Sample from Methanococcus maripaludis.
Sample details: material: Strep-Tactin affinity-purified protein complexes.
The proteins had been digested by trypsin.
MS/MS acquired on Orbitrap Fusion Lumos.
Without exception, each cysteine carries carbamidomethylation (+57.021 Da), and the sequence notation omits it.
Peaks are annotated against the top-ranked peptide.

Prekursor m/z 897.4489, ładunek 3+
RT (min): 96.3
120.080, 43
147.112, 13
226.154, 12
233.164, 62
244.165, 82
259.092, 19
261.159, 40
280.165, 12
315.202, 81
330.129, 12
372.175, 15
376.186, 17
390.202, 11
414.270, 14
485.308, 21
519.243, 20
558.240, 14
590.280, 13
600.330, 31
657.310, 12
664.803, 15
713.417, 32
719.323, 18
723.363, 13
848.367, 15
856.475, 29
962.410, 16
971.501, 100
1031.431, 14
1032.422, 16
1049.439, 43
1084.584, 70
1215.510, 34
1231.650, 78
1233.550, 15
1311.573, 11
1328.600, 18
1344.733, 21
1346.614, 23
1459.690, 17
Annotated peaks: 147.112 y1, 244.165 y2, 315.202 y3, 414.270 y4, 485.308 y5, 600.330 y6, 713.417 y7, 856.475 y8, 971.501 y9, 1084.584 y10, 1231.650 y11, 1344.733 y12, 261.159 b2, 390.202 b3, 519.243 b4, 590.280 b5, 719.323 b6, 848.367 b7, 962.410 b8, 1049.439 b9, 1346.614 b12, 1459.690 b13, 226.154 y2-H2O, 1031.431 b9-H2O, 1032.422 b9-NH3, 1215.510 b11-H2O, 1328.600 b12-H2O, 233.164 a2, 259.092 internal EE, 330.129 internal EEA, 372.175 internal IDE(me), 376.186 internal FID, 120.080 F immonium
Hits:
- IFEEAEENSPSIIFIDE(me)IDAVAPK (90%)
Mods: methylation on E17
Monoisotopic mass: 2689.3374 Da
Precursor error: -4.7 ppm
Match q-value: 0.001
Neutral mass: 2689.325 Da
Residues the ladder does not order: I1-F2, P10-I12